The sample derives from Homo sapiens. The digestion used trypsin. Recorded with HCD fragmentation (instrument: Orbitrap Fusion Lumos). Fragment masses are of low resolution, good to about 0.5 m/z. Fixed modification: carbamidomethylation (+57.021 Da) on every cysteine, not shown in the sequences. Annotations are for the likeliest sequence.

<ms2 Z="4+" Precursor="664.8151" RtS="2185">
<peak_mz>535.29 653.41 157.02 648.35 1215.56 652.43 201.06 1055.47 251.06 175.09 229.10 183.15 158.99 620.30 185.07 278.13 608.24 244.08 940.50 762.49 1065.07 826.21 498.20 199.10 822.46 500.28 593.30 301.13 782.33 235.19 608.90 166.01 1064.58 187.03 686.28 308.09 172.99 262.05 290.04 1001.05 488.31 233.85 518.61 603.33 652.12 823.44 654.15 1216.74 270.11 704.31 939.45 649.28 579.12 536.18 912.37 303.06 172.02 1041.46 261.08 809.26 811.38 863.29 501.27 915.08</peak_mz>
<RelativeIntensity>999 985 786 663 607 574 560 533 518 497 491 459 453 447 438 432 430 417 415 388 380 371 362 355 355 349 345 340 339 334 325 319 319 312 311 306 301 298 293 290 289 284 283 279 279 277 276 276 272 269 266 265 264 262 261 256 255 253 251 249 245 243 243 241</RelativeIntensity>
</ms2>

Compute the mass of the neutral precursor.
Evaluating 4 × (m/z − 1.00728) gives 2655.231 Da.

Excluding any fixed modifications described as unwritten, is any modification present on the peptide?
Nope.

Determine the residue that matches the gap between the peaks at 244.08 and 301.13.
Taking the difference yields 57.05, in agreement with glycine (G), residue mass 57.02.

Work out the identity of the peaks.
y(2) +PK at 244.08, y(3) +G at 301.13, y(4)++ +R at 229.10, y(5) +Y at 620.30, y(9) at 1055.47, y(10) +C at 1215.56, y(10)++ at 608.24, y(13)++ +CEI at 809.26, b(2) +LH at 251.06, b(3) +G at 308.09, b(5) +LN at 535.29, b(6) +I at 648.35, b(7) +N at 762.49, y(5)-NH3 at 603.33, y(6)-NH3 at 704.31, b(3)-H2O at 290.04, b(5) iso1 at 536.18, b(6) iso1 at 649.28, y(10) iso1 at 1216.74

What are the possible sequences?
LHGLNINYNCEICGNYTYRGPK
Confidence: 99%
Could also be: none

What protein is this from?
Splicing factor 3A subunit 3 (SF3A3, Q12874), residues 399 to 420.

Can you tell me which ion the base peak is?
m/z 535.29 is due to b(5), that is, the first 5 residues (LHGLN), charge 1+.

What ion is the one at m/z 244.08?
mz=244.08; ion=y(2); description=the last 2 residues (PK), charge 1+